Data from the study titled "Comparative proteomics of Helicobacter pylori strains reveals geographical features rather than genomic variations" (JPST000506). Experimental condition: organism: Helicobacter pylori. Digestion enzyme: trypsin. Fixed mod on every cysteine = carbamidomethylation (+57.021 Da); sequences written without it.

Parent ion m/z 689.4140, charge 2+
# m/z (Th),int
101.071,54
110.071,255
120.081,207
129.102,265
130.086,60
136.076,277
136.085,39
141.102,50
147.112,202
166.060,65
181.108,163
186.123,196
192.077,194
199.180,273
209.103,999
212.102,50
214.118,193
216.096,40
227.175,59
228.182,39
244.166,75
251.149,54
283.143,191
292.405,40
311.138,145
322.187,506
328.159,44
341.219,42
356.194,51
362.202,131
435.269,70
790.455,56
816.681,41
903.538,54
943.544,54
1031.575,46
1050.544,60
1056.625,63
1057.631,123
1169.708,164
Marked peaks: imm(Q) at 101.071, imm(H) at 110.071, y1-H2O at 129.102, y1-NH3 at 130.086, y1 at 147.112, a2 at 181.108, int LL-CO at 199.180, b2 at 209.103, int SQ at 216.096, int LL at 227.175, int HL at 251.149, b3 at 322.187, int NIL at 341.219, int LQN at 356.194, y3 at 362.202, b4 at 435.269, b7 at 790.455, b8 at 903.538, y8 at 943.544, y9 at 1056.625, y10 at 1169.708
Possible identities: {"AHLLLQNILSQK": "confident, 99%"}
PTMs: none
Monoisotopic mass: 1376.8140 Da
Bond coverage: 7 of 11
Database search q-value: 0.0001
Order taken from the database: A1-H2, L5-N7, S10-Q11